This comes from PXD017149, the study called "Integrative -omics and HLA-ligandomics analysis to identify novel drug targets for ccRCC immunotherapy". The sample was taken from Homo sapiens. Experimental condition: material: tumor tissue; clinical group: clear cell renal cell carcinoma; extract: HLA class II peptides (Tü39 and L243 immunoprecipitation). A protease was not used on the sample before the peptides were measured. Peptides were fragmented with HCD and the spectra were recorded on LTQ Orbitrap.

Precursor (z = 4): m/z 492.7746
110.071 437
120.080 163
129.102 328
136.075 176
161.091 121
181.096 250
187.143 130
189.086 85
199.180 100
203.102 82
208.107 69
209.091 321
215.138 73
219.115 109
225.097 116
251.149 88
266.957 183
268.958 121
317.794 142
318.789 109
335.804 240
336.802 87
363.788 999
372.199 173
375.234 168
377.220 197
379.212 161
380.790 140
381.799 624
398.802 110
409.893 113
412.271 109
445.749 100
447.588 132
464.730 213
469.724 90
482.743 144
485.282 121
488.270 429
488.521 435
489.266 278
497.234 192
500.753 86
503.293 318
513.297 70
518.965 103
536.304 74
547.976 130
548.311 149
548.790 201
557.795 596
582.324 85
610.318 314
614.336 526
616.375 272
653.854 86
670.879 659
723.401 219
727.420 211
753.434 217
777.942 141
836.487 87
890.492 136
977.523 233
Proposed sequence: QPTSTIILHSHHLQISR 0.99
Molecular formula: C86H142N28O25 | Calculated monoisotopic mass: 1967.0701 Da | Precursor error: -0.4 ppm | Matched intensity: 62% | Bonds covered: 12 of 16 | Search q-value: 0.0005 | Source protein: Endoplasmic reticulum aminopeptidase 1 (ERAP1, Q9NZ08) | Observed mass: 1967.069 Da | Residues whose order the peaks leave open: Q1-T3, I15-R17
Ion assignments:
375.234	y3
503.293	y4
616.375	y5
753.434	y6
377.220	y6^2
890.492	y7
445.749	y7^2
977.523	y8
489.266	y8^2
557.795	y9^2
372.199	y9^3
614.336	y10^2
409.893	y10^3
670.879	y11^2
447.588	y11^3
727.420	y12^2
485.282	y12^3
777.942	y13^2
518.965	y13^3
547.976	y14^3
548.790	y9-H2O^2
208.107	b2-H2O
209.091	b2-NH3
497.234	b5-H2O
610.318	b6-H2O
723.401	b7-H2O
836.487	b8-H2O
488.270	p-H2O^4
488.521	p-NH3^4
161.091	int(TS-CO)
187.143	int(TI-CO)
189.086	int(TS)
215.138	int(TI)
225.097	int(HS)
251.149	int(LH)
110.071	imm H
548.311	y14^3 isotope